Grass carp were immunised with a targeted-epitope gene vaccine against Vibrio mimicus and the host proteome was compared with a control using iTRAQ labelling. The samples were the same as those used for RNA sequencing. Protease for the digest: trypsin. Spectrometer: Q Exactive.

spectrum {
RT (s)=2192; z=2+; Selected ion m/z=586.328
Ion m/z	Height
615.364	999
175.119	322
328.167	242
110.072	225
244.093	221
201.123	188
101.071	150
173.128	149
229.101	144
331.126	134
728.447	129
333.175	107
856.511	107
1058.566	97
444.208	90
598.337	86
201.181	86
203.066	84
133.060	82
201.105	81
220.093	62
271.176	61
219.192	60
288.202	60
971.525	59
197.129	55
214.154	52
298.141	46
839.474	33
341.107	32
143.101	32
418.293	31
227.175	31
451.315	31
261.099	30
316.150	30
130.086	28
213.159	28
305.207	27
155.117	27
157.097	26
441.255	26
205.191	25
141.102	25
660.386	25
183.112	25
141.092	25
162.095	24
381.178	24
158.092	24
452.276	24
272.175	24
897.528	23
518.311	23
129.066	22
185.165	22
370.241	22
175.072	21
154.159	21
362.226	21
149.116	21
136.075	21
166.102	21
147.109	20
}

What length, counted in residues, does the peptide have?
Residues: 10.

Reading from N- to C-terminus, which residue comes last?
Arginine [R].

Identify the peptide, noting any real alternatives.
LSDQIPMVIR [high, 99%]

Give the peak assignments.
- 615.36: y(5)
- 175.12: y(1)
- 328.17: internal-PMV
- 244.09: internal-DQ
- 201.12: b(2)
- 101.07: imm. Q
- 173.13: a(2)
- 229.10: internal-PM
- 331.13: internal-SDQ
- 728.45: y(6)
- 856.51: y(7)
- 1058.57: y(9)
- 444.21: b(4)
- 598.34: y(5)-NH3
- 203.07: internal-SD
- 201.11: internal-PM-CO
- 271.18: y(2)-NH3
- 288.20: y(2)
- 971.53: y(8)
- 298.14: b(3)-H2O
- 839.47: y(7)-NH3
- 316.15: b(3)
- 213.16: internal-VI
- 441.26: internal-IPMV
- 183.11: b(2)-H2O
- 158.09: y(1)-NH3
- 518.31: y(4)
- 185.17: internal-VI-CO
- 370.24: y(3)-NH3
- 175.07: internal-SD-CO